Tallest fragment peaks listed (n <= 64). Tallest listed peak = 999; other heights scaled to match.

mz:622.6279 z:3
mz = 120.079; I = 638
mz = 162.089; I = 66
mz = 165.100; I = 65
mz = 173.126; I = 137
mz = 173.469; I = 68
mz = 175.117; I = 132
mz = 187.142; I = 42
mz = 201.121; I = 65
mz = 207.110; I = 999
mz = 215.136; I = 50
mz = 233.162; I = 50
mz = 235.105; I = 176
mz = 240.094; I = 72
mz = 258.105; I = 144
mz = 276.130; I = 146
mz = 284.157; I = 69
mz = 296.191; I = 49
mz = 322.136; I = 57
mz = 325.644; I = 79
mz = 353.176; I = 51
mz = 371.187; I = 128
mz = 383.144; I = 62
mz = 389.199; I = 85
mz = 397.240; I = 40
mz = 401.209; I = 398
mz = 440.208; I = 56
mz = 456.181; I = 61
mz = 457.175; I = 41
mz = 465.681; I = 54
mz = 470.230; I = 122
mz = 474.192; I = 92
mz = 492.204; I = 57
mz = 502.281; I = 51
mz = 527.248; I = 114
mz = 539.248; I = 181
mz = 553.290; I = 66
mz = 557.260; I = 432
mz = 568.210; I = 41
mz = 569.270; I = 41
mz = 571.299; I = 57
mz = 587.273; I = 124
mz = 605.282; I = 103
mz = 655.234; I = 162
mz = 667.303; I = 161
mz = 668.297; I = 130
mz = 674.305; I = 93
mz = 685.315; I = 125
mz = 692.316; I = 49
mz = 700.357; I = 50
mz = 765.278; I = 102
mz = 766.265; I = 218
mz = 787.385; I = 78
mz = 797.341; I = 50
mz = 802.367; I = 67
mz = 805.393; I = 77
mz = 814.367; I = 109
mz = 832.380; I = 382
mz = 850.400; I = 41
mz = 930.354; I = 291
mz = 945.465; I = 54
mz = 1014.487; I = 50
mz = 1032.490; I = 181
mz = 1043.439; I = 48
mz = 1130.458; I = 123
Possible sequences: {"SFSSTLLSIFQSS[Phospho]PER": 0.50, "SFSSTLLSLFQSS[Phospho]PER": 0.50}
Neutral mass: 1864.862 Da
Matched peaks (best match):
  120.079 immonium F
  173.126 internal LS-CO
  175.117 y1
  187.142 internal TL-CO
  201.121 internal LS
  207.110 a2
  215.136 internal TL
  235.105 b2
  276.130 internal FQ
  322.136 b3
  383.144 y6-H2O^2
  389.199 internal SSTL
  401.209 y3
  457.175 y7-NH3^2
  465.681 y7^2
  470.230 y4-H3PO4
  492.204 b5-H2O
  557.260 y5-H3PO4
  568.210 y4
  605.282 b6-H2O
  655.234 y5
  685.315 y6-H3PO4
  765.278 y6-H2O
  766.265 y6-NH3
  805.393 b8-H2O
  832.380 y7-H3PO4
  930.354 y7
  945.465 y8-H3PO4
  1032.490 y9-H3PO4
  1043.439 y8
  1130.458 y9

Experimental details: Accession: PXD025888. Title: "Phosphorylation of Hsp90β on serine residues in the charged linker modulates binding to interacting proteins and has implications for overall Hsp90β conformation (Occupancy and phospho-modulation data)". In terms of species, the sample is from Homo sapiens. Spectra were acquired on Orbitrap Fusion.